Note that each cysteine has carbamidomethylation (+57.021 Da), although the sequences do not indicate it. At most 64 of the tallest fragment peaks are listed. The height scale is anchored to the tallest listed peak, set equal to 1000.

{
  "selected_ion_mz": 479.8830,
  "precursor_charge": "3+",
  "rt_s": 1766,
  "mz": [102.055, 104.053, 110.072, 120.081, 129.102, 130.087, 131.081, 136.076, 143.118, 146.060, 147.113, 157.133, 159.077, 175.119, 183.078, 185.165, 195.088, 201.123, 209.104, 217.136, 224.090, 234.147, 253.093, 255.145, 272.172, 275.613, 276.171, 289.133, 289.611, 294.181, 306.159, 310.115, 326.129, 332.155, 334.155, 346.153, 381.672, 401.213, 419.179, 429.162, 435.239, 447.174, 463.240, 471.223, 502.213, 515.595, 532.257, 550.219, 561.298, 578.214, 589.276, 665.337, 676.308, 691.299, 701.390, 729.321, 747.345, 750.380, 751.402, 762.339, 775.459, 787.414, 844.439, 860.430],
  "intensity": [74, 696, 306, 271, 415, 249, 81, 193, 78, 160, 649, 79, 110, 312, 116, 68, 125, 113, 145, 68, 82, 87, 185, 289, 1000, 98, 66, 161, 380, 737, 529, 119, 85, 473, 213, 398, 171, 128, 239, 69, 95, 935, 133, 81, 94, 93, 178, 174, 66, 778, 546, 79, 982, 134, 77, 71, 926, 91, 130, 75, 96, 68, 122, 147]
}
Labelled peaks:
175.119: y_1
272.172: y_2
401.213: y_3
532.257: y_4
589.276: y_5
676.308: y_6
747.345: y_7
860.430: y_8
253.093: b_2
310.115: b_3
447.174: b_4
224.090: b_4²⁺
578.214: b_5
289.611: b_5²⁺
691.299: b_6
346.153: b_6²⁺
762.339: b_7
381.672: b_7²⁺
255.145: y_2-NH3
429.162: b_4-H2O
419.179: a_4
550.219: a_5
131.081: internal AS-CO
159.077: internal AS
195.088: internal HG
326.129: internal GHM
102.055: Imm-E
104.053: Imm-M
110.072: Imm-H
Peptide candidates:
- DHGHMLASGMEPR, 99%
Mods: none
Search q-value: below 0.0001
Protein match: Pyruvate dehydrogenase E1 component subunit alpha (pdhA, A0A3G8M3V7)
Location: 82-94
Neutral mass: 1436.627 Da

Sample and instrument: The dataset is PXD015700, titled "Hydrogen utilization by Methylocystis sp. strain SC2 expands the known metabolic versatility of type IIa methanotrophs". The sample was obtained from Methylocystis hydrogenophila. Conditions of this sample: strain: SC2; material: cells. The protease here was trypsin. Spectra were acquired on Q Exactive.